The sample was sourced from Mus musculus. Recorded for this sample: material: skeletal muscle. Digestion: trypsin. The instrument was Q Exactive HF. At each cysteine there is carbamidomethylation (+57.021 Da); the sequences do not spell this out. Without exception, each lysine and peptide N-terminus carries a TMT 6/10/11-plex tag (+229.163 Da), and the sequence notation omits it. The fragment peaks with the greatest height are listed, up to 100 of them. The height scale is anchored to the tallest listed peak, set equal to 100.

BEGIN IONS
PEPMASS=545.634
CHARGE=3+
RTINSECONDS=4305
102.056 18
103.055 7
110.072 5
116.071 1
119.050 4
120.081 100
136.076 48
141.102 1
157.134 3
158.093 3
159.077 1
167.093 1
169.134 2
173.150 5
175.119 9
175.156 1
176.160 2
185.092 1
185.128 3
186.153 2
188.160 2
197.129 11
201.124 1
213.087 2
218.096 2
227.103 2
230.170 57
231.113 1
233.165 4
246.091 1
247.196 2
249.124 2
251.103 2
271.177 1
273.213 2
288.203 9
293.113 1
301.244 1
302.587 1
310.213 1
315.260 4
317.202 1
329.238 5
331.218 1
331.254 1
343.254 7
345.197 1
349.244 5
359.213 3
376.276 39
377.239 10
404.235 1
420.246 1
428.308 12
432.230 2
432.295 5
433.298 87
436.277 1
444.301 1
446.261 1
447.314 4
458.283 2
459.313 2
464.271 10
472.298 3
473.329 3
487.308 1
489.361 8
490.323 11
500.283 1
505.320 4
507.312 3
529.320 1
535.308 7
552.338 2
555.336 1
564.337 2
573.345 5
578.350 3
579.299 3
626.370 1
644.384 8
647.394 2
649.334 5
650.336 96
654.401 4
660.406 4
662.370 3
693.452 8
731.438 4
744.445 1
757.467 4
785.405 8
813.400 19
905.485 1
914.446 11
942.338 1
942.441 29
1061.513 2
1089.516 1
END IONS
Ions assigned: 102.056 (imm(E)) | 120.081 (imm(F)) | 136.076 (imm(Y)) | 159.077 (int. SA) | 230.170 (tag ion) | 293.113 (int. YE) | 349.244 (a1) | 376.276 (y1) | 377.239 (b1) | 433.298 (y2) | 436.277 (a2) | 446.261 (b2-H2O) | 464.271 (b2) | 507.312 (a3) | 535.308 (b3) | 650.336 (b4) | 693.452 (y4) | 785.405 (a5) | 813.400 (b5) | 914.446 (a6) | 942.441 (b6) | 1061.513 (a7) | 1089.516 (b7)
Proposed peptides:
1. FSADYEFLGK [0.99]
Modified residues: only the fixed ones | Molecular formula: C72[13C]8H117N13[15N]2O21 | Theoretical neutral mass: 1633.8758 Da | Intensity explained: 70% | Backbone bonds with an ion: 9 of 9 | Order taken from the database: none